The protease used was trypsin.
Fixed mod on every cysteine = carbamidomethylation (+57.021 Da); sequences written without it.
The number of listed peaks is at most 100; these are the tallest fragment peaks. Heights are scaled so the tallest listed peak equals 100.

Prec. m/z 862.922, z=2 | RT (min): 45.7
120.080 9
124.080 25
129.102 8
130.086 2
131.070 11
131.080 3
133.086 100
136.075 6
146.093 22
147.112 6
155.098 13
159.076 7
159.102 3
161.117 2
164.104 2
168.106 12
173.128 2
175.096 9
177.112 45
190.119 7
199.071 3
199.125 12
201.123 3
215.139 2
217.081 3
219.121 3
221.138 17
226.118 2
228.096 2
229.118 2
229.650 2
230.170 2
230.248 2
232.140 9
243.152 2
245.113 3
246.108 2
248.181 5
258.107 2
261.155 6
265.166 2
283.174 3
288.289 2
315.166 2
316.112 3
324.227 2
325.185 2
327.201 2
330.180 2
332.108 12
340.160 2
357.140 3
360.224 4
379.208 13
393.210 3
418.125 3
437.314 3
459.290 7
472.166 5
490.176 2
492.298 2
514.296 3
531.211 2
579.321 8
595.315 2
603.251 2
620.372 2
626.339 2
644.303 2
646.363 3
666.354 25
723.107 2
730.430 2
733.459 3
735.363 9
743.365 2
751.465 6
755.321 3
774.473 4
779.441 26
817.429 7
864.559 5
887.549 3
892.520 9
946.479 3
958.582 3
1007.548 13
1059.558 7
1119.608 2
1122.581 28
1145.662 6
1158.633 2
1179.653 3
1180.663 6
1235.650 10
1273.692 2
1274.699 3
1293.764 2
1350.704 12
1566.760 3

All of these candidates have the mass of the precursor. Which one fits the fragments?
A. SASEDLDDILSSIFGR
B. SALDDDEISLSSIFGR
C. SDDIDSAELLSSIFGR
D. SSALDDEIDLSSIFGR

Answer: A
Series b and y, matched ions: 16 for A, 8 for B, 8 for C and 9 for D.

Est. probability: 0.99
Interpreted peaks:
immonium F 120.080
a2 131.080
b2 159.076
b3-H2O 228.096
y2 232.140
b3 246.108
int(SED) 332.108
b4-H2O 357.140
y3 379.208
b5-H2O 472.166
b5 490.176
y4 492.298
y5 579.321
b6 603.251
y6 666.354
y7 779.441
y8 892.520
y9 1007.548
y10 1122.581
y11 1235.650
y12 1350.704
y14 1566.760